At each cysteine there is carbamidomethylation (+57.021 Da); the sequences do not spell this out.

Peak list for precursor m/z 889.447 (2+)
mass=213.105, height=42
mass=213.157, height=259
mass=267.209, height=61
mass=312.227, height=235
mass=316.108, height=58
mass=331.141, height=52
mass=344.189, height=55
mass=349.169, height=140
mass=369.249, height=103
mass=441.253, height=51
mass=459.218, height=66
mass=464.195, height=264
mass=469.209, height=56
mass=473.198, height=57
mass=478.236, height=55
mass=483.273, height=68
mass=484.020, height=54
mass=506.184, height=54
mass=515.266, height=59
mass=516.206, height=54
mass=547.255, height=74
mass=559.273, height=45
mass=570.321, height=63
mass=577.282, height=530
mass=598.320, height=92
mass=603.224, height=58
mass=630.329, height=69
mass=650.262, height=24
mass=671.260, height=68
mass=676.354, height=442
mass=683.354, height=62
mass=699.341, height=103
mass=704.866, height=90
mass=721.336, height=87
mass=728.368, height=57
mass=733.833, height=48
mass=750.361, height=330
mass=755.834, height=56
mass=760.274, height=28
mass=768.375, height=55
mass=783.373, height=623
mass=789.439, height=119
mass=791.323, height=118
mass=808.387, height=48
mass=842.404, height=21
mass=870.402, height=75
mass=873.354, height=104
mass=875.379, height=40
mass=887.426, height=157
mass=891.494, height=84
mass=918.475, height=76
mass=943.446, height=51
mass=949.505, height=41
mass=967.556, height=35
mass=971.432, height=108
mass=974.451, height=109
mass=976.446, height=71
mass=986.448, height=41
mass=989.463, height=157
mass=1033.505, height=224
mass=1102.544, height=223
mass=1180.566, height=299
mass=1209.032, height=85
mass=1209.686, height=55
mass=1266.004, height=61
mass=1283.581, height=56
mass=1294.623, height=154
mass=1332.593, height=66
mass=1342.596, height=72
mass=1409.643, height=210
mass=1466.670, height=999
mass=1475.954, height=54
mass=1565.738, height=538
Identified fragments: 349.169 y3+, 464.195 y4+, 577.282 y5+, 676.354 y6+, 789.439 y7+, 918.475 y8+, 1033.505 y9+, 1180.566 y10+, 1294.623 y11+, 1409.643 y12+, 1466.670 y13+, 733.833 y13++, 1565.738 y14+, 783.373 y14++, 213.157 b2+, 312.227 b3+, 369.249 b4+, 598.320 b6+, 989.463 b9+, 1102.544 b10+, 559.273 y5-H2O+, 728.368 b7-NH3+, 842.404 b8-H2O+, 971.432 b9-H2O+, 570.321 a6+, 506.184 int NFDE
Suggested sequence: IVVGDNFDEIVLDDSK
Reliability: 99%
Lower-ranked matches: none found
Formula: C78H124N18O29
Order not shown by the fragments: I1-V2, D14-K16

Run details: The sample was sourced from Arabidopsis thaliana. The digestion used trypsin. Note that the instrument was maXis.